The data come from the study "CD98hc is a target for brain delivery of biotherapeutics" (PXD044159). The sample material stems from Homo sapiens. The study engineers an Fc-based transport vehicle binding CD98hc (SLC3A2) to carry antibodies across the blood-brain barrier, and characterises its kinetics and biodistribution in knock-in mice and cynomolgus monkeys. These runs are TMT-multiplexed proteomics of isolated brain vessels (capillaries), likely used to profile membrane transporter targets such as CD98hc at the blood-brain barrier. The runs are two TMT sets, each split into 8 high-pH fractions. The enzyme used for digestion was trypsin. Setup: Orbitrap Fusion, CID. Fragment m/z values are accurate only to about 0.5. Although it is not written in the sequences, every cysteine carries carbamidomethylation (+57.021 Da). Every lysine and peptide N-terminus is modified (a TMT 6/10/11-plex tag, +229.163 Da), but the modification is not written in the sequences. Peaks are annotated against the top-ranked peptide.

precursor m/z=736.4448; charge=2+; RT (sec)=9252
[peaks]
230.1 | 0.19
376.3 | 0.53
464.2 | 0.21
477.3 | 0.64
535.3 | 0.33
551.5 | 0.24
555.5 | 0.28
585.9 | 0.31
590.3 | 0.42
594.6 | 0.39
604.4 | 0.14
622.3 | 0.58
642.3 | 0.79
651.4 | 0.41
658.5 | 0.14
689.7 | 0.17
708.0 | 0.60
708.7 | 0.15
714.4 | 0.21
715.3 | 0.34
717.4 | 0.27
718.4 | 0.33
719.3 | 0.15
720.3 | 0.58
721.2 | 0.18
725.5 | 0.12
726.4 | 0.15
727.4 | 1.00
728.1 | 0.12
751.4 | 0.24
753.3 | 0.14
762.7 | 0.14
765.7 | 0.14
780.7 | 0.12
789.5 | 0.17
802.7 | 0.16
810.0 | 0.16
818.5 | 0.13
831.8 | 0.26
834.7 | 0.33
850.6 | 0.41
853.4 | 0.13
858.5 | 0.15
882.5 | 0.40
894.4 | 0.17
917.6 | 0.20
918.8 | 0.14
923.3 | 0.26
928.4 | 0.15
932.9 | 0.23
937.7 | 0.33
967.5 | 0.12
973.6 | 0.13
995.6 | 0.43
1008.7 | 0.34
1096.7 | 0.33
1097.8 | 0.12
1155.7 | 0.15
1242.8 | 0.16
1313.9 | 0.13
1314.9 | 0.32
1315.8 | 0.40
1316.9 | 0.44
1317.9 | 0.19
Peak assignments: 376.3 is y1+ | 477.3 is y2+ | 590.3 is y3+ | 850.6 is y5+ | 937.7 is y6+ | 1008.7 is y7+ | 1155.7 is y8+ | 464.2 is b2+ | 535.3 is b3+ | 622.3 is b4+ | 882.5 is b6+ | 995.6 is b7+ | 1096.7 is b8+ | 604.4 is b4-H2O+ | 717.4 is b5-H2O+ | 727.4 is parent-H2O++ | 1097.8 is b8+ isotope
Matches:
  SFASIFLTK 0.90
Molecular formula: C65[13C]8H116N12[15N]2O17 | Calculated mass: 1470.8852 Da | Precursor mass error: -6.9 ppm | Explained intensity: 37% | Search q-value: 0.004 | Peptide ends: one end was not made by the enzyme | Order taken from the database: I5-F6